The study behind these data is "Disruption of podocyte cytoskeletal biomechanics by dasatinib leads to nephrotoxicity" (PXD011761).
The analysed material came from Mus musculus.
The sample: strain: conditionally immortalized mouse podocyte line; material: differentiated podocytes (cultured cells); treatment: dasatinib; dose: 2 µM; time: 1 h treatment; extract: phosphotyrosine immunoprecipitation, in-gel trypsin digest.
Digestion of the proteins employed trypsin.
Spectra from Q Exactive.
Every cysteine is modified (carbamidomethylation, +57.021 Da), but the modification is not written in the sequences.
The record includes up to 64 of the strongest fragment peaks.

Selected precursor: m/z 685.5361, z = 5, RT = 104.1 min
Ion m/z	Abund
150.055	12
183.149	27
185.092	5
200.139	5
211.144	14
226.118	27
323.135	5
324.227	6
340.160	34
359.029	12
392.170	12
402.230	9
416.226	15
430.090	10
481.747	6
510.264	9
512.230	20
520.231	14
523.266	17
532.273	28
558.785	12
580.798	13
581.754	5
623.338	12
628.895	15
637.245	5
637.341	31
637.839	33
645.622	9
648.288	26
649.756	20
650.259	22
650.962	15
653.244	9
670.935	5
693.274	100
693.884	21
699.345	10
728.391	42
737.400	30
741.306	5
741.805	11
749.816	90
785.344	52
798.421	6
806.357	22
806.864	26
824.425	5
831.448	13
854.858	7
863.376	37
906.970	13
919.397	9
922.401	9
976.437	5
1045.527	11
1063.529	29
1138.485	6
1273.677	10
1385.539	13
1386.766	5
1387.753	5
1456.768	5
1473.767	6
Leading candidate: VSIHSLGHMTPILSPQNLLSCDTHHQQGCR, 99%
Precursor error: +1.4 ppm; Share of listed intensity explained: 83%; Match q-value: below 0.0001; Protein: Tubulointerstitial nephritis antigen-like (Tinagl1, Q99JR5); Position in protein: 241-270; Neutral mass: 3422.644 Da; Stretches of unproven order: V1-H8, P15-Q16, G28-R30
Peak annotations: int PI-CO 183.149, int SP 185.092, int PI 211.144, int PQ 226.118, int PIL 324.227, int PQN 340.160, y3 392.170, b8^2+ 416.226, b9^2+ 481.747, y8^2+ 512.230, y4 520.231, b10-H2O^2+ 523.266, b10^2+ 532.273, b11^2+ 580.798, b12^2+ 637.341, b12^2+ 13C 637.839, y5 648.288, y10^2+ 649.756, y10^2+ 13C 650.259, y16^3+ 650.962, y11^2+ 693.274, b13^2+ 693.884, b14-H2O^2+ 728.391, b14^2+ 737.400, y12-NH3^2+ 741.306, y12^2+ 749.816, y6 785.344, y13^2+ 806.357, y13^2+ 13C 806.864, b8 831.448, y14-NH3^2+ 854.858, y14^2+ 863.376, b17^2+ 906.970, y7 922.401, b10-H2O 1045.527, b10 1063.529, y9 1138.485, b12 1273.677, y11 1385.539, b13 1386.766, b14 1473.767